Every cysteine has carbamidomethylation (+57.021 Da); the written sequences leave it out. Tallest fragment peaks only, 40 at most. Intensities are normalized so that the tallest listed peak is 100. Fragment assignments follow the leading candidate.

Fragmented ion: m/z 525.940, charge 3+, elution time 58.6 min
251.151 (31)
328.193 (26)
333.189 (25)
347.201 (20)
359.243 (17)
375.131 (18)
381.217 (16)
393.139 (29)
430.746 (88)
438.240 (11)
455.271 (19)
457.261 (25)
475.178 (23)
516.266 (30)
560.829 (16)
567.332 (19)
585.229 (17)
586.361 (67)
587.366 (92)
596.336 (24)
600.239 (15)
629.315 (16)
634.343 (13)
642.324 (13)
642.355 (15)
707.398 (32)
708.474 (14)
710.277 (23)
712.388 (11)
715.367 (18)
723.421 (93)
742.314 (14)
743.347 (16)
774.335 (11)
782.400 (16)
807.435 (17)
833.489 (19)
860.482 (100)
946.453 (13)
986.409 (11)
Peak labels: 586.361 -> y5; 723.421 -> y6; 860.482 -> y7; 430.746 -> y7(2+); 560.829 -> y9(2+); 328.193 -> y3-NH3; 455.271 -> y4-H2O; 585.229 -> b5-H2O; 516.266 -> int HHIQ
Suggested sequence: (-17.03)-QQESFIHHIQIGR, 0.90
Modified residues: cyclisation to pyroglutamate on the N-terminus; Formula: C70H106N22O20; Theoretical neutral mass: 1574.7954 Da; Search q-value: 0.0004; Protein: Uncharacterized metal-dependent hydrolase YcfH (ycfH, P0AFQ9); Precursor neutral mass: 1574.798 Da

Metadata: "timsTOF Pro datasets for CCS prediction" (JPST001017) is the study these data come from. Source species: Escherichia coli. The sample: run type: fraction series; extract: tryptic digest, SCX StageTip fractionation; fraction: SCX fraction 1. The protease here was trypsin. Mass spectrometer used: timsTOF Pro.